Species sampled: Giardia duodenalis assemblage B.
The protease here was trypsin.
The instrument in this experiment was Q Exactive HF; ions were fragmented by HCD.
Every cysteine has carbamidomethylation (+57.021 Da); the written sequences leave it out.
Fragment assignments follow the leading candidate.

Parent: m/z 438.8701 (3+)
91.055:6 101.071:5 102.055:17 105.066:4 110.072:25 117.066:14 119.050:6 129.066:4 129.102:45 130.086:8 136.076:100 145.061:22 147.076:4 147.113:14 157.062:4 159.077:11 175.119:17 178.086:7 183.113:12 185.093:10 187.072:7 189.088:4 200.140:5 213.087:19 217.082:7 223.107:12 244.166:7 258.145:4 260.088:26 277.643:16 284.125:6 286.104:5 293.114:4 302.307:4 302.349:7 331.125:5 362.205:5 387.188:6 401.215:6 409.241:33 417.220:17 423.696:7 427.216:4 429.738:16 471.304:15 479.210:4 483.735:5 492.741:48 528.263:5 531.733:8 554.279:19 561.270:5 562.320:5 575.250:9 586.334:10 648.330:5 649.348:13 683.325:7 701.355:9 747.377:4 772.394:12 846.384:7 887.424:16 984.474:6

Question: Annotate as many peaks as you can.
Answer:
| m/z | ion |
|---|---|
| 147.113 | y1 |
| 244.166 | y2 |
| 471.304 | y4 |
| 586.334 | y5 |
| 701.355 | y6 |
| 772.394 | y7 |
| 887.424 | y8 |
| 984.474 | y9 |
| 492.741 | y9²⁺ |
| 528.263 | y10²⁺ |
| 145.061 | b2 |
| 260.088 | b3 |
| 331.125 | b4 |
| 129.102 | y1-H2O |
| 130.086 | y1-NH3 |
| 483.735 | y9-H2O²⁺ |
| 117.066 | a2 |
| 284.125 | internal-DAP |

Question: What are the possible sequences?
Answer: SGDAPDADDARPK - 99%
Further peaks fit a co-eluting peptide: YSSEYEHGNAR (3+, m/z 438.19): y1 175.119, y4 417.220, y5 554.279, y6 683.325, y7 846.384